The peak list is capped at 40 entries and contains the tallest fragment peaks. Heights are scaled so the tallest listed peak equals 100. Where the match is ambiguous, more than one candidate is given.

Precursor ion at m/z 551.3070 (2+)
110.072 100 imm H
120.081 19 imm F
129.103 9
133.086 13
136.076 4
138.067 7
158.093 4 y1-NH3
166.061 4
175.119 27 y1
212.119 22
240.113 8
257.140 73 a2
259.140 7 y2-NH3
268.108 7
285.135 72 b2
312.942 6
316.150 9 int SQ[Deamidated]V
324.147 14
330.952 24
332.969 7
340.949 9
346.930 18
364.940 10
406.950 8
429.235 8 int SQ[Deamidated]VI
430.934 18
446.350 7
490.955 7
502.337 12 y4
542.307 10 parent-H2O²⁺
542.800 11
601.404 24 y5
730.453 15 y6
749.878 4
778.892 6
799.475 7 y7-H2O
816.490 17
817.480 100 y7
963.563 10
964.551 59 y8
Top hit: HFSQ[Deamidated]VIITR - almost certain, 99%
Formula: C50H80N14O14 | Mass error: +1.5 ppm | Matched intensity: 69% | Backbone bonds with an ion: 6 of 8 | Taxon: Homo sapiens | Residues the ladder does not order: I6-T8

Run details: Sample: Homo sapiens. The digestion used trypsin. MS2 fragmentation method: HCD.